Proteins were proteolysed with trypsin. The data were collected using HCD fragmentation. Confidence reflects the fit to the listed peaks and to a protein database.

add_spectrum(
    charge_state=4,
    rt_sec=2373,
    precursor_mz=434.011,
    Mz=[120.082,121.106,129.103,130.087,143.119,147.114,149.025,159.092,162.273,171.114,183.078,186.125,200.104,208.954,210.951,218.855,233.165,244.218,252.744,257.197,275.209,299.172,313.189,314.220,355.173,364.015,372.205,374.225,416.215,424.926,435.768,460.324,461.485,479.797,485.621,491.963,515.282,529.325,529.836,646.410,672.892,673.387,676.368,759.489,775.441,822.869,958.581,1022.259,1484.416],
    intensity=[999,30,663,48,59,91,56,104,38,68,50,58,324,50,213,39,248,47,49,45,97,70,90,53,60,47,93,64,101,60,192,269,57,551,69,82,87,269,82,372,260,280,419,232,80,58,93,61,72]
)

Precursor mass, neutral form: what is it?
That works out to 1732.015 Da: (m/z − 1.00728) × 4.

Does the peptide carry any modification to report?
No modifications to list.

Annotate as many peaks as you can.
147.114 = y1, 275.209 = y2, 460.324 = y4, 646.410 = y5, 759.489 = y6, 958.581 = y8, 479.797 = y8++, 529.325 = y9++, 672.892 = y12++, 676.368 = b6, 775.441 = b7, 129.103 = y1-H2O, 130.087 = y1-NH3, 257.197 = y2-H2O, 435.768 = y7-NH3++, 186.125 = b3-H2O++, 233.165 = a2, 143.119 = int(AV-CO), 171.114 = int(AV), 200.104 = int(AQ), 299.172 = int(VAQ), 313.189 = int(AQL), 314.220 = int(GKK), 372.205 = int(WGK), 416.215 = int(KSEA), 120.082 = imm. F, 159.092 = imm. W

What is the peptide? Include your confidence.
FLKSEAVAQLWGKKK (99%)

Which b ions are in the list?
b6 and b7.